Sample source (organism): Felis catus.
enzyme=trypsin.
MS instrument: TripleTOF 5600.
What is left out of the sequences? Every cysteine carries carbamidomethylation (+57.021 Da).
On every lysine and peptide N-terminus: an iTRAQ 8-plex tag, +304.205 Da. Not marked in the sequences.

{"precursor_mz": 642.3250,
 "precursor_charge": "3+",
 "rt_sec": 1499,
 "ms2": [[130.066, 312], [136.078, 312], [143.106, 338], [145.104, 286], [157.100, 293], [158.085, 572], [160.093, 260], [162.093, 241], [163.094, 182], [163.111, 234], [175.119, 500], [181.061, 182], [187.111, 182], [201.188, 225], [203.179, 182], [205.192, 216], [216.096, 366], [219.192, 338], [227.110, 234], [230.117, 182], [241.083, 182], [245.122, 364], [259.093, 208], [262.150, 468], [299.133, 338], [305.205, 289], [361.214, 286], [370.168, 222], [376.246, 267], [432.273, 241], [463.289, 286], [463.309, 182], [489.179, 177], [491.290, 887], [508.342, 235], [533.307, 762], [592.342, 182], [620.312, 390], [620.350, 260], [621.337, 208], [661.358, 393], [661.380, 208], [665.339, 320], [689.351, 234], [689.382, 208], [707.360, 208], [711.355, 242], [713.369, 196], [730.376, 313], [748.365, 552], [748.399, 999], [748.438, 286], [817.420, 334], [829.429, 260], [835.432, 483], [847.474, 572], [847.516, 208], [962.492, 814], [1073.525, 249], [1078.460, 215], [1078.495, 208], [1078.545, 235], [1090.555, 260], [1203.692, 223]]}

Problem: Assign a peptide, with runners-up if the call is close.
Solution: {"WESQQDVSQTAVSR": "near certain"}

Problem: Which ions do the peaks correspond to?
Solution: 175.119 y1 | 216.096 int. SQ | 245.122 y2-NH3 | 262.150 y2 | 361.214 y3 | 463.289 a1 | 491.290 b1 | 533.307 y5 | 592.342 a2 | 661.358 y6 | 689.351 b3-H2O | 707.360 b3 | 730.376 y7-H2O | 748.399 y7 | 817.420 b4-H2O | 835.432 b4 | 847.474 y8 | 962.492 y9 | 1073.525 y10-NH3 | 1078.495 b6 | 1090.555 y10

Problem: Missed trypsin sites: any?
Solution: Missed sites: 0.

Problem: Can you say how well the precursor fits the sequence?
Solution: Theory gives m/z 642.3271; the error is then -3.2 ppm.